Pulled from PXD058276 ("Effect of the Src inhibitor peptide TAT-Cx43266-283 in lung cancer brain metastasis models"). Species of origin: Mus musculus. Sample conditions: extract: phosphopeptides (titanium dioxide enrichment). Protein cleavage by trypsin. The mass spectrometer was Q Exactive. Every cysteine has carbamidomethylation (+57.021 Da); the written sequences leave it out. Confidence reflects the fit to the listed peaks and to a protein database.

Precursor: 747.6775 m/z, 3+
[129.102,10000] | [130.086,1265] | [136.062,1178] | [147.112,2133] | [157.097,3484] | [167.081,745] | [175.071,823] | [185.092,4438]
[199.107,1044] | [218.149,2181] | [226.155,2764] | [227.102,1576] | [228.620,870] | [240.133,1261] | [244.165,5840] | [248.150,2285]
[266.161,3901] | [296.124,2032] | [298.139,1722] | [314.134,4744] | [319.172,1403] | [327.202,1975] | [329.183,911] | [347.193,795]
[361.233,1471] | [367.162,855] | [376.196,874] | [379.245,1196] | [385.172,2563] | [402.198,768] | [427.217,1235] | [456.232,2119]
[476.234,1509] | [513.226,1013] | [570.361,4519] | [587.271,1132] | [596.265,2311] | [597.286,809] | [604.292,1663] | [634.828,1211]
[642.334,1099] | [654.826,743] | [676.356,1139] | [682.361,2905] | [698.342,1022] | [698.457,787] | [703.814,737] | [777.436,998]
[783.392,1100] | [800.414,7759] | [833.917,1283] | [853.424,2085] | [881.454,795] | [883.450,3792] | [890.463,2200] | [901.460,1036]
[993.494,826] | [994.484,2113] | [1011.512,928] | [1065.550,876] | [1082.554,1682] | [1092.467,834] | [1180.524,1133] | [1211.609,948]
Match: HKLTLS[+79.9663]DGES[+79.9663]GEEKPTKPK [50%] / HKLT[+79.9663]LSDGES[+79.9663]GEEKPTKPK [35%]
Localization is not certain.
Protein match: Transcriptional regulator ATRX (Atrx, Q61687)
Position in protein: 1330-1348
Species: Mus musculus
Observed mass: 2240.011 Da
Peaks accounted for for the first candidate: y1-H2O+ at 129.102, y1-NH3+ at 130.086, y1+ at 147.112, y2-H2O+ at 226.155, y2+ at 244.165, b2-H2O+ at 248.150, b2+ at 266.161, int KPT at 327.202, b3-H2O+ at 361.233, b3+ at 379.245, y5+ at 570.361, y12-H3PO4++ at 634.828, y6+ at 698.457